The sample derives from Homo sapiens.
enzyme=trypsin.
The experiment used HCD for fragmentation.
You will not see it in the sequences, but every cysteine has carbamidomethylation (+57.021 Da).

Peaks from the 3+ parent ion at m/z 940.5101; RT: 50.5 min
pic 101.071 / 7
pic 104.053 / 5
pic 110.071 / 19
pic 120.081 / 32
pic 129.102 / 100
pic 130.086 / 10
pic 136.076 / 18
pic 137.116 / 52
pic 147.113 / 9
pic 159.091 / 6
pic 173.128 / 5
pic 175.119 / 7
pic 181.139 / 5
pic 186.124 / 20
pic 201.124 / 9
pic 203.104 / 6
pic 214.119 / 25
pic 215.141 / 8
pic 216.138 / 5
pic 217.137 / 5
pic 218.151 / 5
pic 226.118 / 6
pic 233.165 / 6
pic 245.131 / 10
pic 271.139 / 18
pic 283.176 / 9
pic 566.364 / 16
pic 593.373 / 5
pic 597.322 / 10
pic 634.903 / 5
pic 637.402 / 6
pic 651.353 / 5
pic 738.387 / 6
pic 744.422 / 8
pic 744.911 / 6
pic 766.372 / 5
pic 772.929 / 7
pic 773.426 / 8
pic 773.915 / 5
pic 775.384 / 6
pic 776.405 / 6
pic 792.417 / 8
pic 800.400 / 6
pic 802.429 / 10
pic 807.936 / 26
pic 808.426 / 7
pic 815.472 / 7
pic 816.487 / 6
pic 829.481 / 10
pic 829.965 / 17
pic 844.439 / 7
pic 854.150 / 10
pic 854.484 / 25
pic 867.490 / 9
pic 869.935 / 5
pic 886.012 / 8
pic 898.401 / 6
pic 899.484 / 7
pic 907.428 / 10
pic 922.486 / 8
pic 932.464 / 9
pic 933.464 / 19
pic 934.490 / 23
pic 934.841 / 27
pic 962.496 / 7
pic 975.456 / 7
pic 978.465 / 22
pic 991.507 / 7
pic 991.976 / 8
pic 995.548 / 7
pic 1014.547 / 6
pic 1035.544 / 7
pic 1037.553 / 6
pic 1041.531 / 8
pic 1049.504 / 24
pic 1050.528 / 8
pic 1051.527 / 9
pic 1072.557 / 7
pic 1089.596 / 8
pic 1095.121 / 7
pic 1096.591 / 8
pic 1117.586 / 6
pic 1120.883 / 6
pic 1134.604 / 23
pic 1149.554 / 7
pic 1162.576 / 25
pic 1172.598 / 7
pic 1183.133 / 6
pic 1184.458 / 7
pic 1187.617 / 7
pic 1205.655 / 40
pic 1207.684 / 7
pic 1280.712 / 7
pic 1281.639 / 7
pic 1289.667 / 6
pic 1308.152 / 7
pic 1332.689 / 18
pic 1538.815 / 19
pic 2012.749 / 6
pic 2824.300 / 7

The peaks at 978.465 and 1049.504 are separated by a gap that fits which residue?
The step is 71.039; alanine (A) has residue mass 71.037 and matches it.

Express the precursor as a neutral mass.
Neutral mass: 2818.508 Da; formula: (m/z − 1.00728) × 3.

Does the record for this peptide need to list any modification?
Modifications to report: none.

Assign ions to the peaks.
147.11 y(1) | 218.15 y(2) | 792.42 y(8) | 907.43 y(9) | 978.47 y(10) | 1049.50 y(11) | 1162.58 y(12) | 1332.69 y(14) | 807.94 y(17)^2 | 766.37 b(7) | 922.49 b(8) | 1035.54 b(9) | 1134.60 b(10) | 1205.66 b(11) | 744.42 b(14)^2 | 772.93 b(15)^2 | 829.48 b(16)^2 | 886.01 b(17)^2 | 1014.55 b(20)^2 | 129.10 y(1)-H2O | 130.09 y(1)-NH3 | 201.12 y(2)-NH3 | 775.38 y(8)-NH3 | 1280.71 y(26)-NH3^2 | 1117.59 b(10)-NH3 | 215.14 a(2) | 934.84 prec-NH3^3 | 226.12 internal-APG | 283.18 internal-PGK | 566.36 internal-PGKGIL | 110.07 immonium H | 773.43 b(15)^2 M+1

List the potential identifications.
1) ELSDIAHRIVAPGKGILAADESTGSIAK (0.99)

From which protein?
Fructose-bisphosphate aldolase A (ALDOA, P04075), residues 15 to 42.

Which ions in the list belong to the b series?
b7, b8, b9, b10, b11, b14, b15, b16, b17 and b20.

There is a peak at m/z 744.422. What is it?
You are looking at b(14)^2 at m/z 744.422, which corresponds to the first 14 residues (ELSDIAHRIVAPGK), charge 2+.

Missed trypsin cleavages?
The number of missed sites is 2: after R8 and K14.